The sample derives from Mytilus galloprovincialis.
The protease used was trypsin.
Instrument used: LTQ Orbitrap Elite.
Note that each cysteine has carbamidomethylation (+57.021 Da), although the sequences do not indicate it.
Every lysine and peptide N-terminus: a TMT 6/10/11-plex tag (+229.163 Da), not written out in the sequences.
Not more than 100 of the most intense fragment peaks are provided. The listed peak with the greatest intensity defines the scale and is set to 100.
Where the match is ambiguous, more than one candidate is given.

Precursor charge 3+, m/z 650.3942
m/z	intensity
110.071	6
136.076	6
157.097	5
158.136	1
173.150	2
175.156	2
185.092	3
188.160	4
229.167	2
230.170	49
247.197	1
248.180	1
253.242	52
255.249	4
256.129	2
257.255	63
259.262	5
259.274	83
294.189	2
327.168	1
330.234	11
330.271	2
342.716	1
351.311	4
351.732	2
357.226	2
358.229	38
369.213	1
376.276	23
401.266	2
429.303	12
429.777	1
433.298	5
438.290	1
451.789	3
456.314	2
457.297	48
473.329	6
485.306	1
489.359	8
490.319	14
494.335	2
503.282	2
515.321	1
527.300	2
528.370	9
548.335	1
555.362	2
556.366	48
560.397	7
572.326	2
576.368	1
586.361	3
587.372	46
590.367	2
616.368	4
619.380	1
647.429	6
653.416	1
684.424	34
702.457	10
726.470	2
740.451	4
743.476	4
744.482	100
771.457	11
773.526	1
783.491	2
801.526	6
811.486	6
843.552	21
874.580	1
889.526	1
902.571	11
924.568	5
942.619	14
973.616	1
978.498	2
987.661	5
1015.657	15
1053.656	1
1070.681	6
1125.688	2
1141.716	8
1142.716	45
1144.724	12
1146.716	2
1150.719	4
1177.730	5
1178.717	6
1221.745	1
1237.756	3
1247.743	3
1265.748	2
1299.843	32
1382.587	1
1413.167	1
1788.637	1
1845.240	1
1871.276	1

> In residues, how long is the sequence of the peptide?
It contains 12 residues.

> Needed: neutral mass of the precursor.
The neutral mass is 1948.161 Da, from (m/z − 1.00728) × 3.

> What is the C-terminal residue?
Lysine, written K.

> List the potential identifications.
KDVTLYSPPGGK
Match confidence: confident

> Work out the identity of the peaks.
imm Y (136.076); whole tag (230.170); y4++ (294.189); y5++ (342.716); b2++ (351.732); y1 (376.276); b3++ (401.266); y2 (433.298); b4++ (451.789); y3 (490.319); y4 (587.372); y5 (684.424); b2 (702.457); y6 (771.457); a3 (773.526); b3 (801.526); a4 (874.580); b4 (902.571); a5 (987.661); b5 (1015.657); a6 (1150.719); b6 (1178.717); a7 (1237.756); b7 (1265.748)
Further peaks fit a co-eluting peptide: QVVPSALK (2+, m/z 650.42): b2 (457.297); y2 (489.359); b3 (556.366); y3 (560.397); y4 (647.429); b4 (653.416); b5 (740.451); y5 (744.482); b6 (811.486); y6 (843.552); b7 (924.568); y7 (942.619)